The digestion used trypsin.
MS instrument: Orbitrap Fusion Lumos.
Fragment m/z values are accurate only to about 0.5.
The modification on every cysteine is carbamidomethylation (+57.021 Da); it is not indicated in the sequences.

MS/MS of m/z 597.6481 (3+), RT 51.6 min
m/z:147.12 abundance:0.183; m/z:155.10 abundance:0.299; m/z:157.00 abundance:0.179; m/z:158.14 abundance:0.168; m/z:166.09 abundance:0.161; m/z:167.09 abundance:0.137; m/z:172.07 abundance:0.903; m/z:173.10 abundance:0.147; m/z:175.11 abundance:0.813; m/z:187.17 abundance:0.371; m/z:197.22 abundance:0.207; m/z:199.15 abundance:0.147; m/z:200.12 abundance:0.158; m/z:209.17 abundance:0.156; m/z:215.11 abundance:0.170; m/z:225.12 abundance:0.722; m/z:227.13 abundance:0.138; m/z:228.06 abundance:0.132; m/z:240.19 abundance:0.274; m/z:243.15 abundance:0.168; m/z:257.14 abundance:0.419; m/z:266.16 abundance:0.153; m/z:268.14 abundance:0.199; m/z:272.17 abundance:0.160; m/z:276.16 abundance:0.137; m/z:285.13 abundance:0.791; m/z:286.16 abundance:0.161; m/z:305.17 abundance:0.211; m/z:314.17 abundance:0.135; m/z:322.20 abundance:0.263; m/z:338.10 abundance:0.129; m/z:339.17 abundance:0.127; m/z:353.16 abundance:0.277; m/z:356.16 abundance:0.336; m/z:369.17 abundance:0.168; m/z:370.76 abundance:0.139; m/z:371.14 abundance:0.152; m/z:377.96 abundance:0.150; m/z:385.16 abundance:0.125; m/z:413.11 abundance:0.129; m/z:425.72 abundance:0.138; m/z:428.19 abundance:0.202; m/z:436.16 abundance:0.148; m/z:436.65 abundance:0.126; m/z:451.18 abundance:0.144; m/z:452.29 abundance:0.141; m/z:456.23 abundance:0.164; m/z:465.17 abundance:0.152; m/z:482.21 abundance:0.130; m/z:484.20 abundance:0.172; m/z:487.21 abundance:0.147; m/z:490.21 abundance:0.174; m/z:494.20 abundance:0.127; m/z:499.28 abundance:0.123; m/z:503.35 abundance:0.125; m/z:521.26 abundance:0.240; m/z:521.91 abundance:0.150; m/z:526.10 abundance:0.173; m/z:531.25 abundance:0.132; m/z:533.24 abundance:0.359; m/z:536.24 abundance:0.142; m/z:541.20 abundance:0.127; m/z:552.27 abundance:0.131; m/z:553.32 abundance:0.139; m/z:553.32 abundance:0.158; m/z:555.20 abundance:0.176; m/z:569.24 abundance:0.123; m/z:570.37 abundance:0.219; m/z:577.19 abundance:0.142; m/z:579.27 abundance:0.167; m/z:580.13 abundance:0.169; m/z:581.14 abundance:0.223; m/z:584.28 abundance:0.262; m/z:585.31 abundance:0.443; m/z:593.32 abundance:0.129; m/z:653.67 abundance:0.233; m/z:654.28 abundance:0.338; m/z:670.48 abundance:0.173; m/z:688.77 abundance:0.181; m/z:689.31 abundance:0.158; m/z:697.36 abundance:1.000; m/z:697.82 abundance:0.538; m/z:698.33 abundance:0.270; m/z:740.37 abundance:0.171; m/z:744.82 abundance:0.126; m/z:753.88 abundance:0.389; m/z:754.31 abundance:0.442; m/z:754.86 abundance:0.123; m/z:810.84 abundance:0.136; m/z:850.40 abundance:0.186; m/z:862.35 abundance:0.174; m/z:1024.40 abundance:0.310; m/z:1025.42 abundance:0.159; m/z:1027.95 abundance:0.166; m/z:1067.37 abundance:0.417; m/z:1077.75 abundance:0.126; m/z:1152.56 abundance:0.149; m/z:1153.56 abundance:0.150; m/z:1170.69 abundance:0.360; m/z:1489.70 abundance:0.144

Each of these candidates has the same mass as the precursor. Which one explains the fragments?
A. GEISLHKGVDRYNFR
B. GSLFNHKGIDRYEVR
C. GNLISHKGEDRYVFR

GNLISHKGEDRYVFR (C).

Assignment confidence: 99%
Identified fragments: {"175.11": "y1", "322.20": "y2", "584.28": "y4", "740.37": "y5", "370.76": "y5²⁺", "428.19": "y6²⁺", "521.26": "y8²⁺", "585.31": "y9²⁺", "654.28": "y10²⁺", "697.36": "y11²⁺", "754.31": "y12²⁺", "172.07": "b2", "285.13": "b3", "305.17": "y2-NH3", "1152.56": "y9-NH3", "1489.70": "y12-NH3", "268.14": "b3-NH3", "257.14": "a3"}